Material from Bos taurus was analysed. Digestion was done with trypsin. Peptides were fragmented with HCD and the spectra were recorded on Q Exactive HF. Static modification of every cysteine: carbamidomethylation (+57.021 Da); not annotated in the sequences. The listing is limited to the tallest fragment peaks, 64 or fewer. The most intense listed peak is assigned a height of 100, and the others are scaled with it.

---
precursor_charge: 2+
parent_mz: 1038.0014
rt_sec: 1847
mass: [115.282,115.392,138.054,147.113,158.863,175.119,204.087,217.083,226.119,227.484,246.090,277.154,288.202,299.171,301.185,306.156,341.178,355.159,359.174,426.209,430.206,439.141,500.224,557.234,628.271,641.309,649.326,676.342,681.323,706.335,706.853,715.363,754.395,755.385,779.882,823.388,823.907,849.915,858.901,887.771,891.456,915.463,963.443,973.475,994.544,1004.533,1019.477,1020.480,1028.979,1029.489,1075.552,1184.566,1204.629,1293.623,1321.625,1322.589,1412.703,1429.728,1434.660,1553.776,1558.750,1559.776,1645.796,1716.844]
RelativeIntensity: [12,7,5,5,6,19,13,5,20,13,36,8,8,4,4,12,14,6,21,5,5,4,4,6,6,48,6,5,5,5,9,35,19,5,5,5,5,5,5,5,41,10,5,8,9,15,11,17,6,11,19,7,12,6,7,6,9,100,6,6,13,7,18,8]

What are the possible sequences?
MNLASEPQEALHIGSAHNR (confidence 0.99)

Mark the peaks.
175.119 y1 | 217.083 SE internal | 226.119 PQ internal | 246.090 b2 | 299.171 NLA internal | 355.159 EPQ internal | 359.174 b3 | 430.206 b4 | 500.224 b5-17 | 628.271 b6-18 | 641.309 y6 | 676.342 PQEALH internal | 706.853 y13-17(2+) | 715.363 y13(2+) | 754.395 y7 | 779.882 y14(2+) | 849.915 y16-18(2+) | 891.456 y8 | 915.463 y17(2+) | 1004.533 y9 | 1029.489 precursor-17(2+) | 1184.566 b11 | 1204.629 y11 | 1293.623 a12 | 1321.625 b12 | 1412.703 y13-17 | 1429.728 y13 | 1558.750 y14 | 1645.796 y15 | 1716.844 y16